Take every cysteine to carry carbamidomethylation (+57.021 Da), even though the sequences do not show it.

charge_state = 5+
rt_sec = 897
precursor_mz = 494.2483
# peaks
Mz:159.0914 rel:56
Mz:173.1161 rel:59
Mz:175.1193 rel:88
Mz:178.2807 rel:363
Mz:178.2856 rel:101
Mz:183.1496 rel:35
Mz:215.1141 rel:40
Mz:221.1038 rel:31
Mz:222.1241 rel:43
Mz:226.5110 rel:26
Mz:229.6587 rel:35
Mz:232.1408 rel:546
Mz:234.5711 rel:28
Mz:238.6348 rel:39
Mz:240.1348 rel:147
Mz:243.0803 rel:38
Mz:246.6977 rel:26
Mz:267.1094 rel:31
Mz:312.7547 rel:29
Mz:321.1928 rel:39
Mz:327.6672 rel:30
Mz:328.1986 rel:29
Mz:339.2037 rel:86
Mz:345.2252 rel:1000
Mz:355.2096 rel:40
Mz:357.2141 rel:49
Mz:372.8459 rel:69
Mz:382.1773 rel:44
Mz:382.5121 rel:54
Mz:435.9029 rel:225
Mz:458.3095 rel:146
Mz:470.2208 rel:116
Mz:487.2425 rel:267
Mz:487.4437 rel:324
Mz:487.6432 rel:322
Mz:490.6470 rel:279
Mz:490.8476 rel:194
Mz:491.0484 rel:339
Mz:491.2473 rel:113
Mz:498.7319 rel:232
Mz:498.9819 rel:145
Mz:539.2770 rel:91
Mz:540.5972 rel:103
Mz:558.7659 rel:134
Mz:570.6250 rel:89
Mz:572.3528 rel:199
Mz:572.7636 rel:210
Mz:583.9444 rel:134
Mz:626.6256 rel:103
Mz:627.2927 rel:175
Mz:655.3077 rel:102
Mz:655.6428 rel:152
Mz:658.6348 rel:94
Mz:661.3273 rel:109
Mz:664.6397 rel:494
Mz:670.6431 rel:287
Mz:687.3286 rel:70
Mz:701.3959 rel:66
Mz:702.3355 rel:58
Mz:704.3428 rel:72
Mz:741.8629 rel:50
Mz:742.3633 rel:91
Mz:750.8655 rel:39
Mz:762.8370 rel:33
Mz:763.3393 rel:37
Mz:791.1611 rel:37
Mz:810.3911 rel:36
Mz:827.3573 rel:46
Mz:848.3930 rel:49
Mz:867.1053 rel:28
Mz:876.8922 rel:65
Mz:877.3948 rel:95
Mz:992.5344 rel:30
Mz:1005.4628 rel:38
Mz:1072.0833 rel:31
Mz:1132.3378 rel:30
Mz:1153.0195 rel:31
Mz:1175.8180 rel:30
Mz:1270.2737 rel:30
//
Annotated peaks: [(175.12, "y1"), (232.14, "y2"), (345.23, "y3"), (173.12, "y3(2+)"), (458.31, "y4"), (229.66, "y4(2+)"), (572.35, "y5"), (701.40, "y6"), (435.90, "y11(3+)"), (661.33, "y16(3+)"), (704.34, "y17(3+)"), (357.21, "b3"), (750.87, "b12(2+)"), (1005.46, "b16(2+)"), (670.64, "b16(3+)"), (215.11, "y2-NH3"), (328.20, "y3-NH3"), (539.28, "y9-H2O(2+)"), (240.13, "b2-H2O"), (339.20, "b3-H2O"), (655.31, "b5-NH3"), (327.67, "b5-H2O(2+)"), (572.76, "b9-H2O(2+)"), (741.86, "b12-H2O(2+)"), (810.39, "b13-H2O(2+)"), (490.65, "precursor-H2O(5+)"), (490.85, "precursor-NH3(5+)"), (267.11, "internal HE"), (159.09, "W immonium"), (491.05, "precursor-NH3(5+) 13C"), (491.25, "precursor-NH3(5+) 13C2")]
Best hit: EKVEWSHEHPIQHEENILGR
Estimated probability: 99%
Modifications: none; Precursor mass error: +0.4 ppm; Matched intensity: 51%; Bonds covered: 10 of 19; Order not fixed by the main ion series: E1-V3, W5-H9, P10-Q12, H13-E14

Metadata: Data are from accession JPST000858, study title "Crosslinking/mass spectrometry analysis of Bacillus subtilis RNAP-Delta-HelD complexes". Recorded for this sample: organism: Bacillus subtilis; material: purified RNA polymerase complex; genotype: RNAP from helD and rpoE (delta) deletion strain; treatment: HelD added; extract: SEC-enriched crosslinked peptides; fraction: SEC fraction 5. The sample was digested using trypsin. The instrument in this experiment was Orbitrap Fusion Lumos.